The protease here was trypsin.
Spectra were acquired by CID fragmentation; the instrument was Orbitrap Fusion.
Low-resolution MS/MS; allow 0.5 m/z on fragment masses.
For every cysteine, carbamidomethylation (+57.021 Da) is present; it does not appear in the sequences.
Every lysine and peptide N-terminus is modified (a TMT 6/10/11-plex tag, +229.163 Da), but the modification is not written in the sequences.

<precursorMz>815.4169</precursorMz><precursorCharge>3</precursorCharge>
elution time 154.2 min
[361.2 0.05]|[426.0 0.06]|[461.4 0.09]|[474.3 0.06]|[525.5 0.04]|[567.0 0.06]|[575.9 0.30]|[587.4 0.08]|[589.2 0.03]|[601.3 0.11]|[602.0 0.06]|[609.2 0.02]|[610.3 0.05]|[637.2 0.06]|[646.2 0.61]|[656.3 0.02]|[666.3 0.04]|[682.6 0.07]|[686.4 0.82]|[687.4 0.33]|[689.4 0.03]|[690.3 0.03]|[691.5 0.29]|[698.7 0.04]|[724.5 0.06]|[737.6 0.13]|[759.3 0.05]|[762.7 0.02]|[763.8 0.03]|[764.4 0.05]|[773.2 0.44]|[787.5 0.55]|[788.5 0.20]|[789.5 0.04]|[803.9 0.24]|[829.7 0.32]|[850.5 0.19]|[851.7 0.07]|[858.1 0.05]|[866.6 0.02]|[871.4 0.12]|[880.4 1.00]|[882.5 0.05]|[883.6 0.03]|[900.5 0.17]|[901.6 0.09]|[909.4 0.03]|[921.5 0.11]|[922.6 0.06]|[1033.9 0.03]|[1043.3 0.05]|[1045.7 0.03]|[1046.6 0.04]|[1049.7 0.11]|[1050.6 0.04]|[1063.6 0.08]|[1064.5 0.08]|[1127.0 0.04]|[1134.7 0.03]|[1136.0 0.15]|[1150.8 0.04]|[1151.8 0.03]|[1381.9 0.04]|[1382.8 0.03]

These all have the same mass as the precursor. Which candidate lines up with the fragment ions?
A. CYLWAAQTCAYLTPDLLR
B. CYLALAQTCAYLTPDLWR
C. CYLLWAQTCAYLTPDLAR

Candidate B, CYLALAQTCAYLTPDLWR.

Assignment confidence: 99%
Identified fragments:
y2: 361.2
b6 2+: 461.4
y3: 474.3
b8 2+: 575.9
b3: 666.3
y5: 686.4
y5 13C: 687.4
b10 2+: 691.5
b4: 737.6
b11 2+: 773.2
y6: 787.5
y6 13C: 788.5
b12 2+: 829.7
b5: 850.5
b5 13C: 851.7
b13-H2O 2+ or b13-NH3 2+: 871.4
b13 2+: 880.4
y7-H2O: 882.5
y7-H2O 13C: 883.6
y7: 900.5
y7 13C: 901.6
b6: 921.5
b6 13C: 922.6
y8-NH3: 1046.6
b7: 1049.7
b7 13C: 1050.6
y8: 1063.6
y9: 1134.7
b17 2+: 1136.0
b8: 1150.8
b8 13C: 1151.8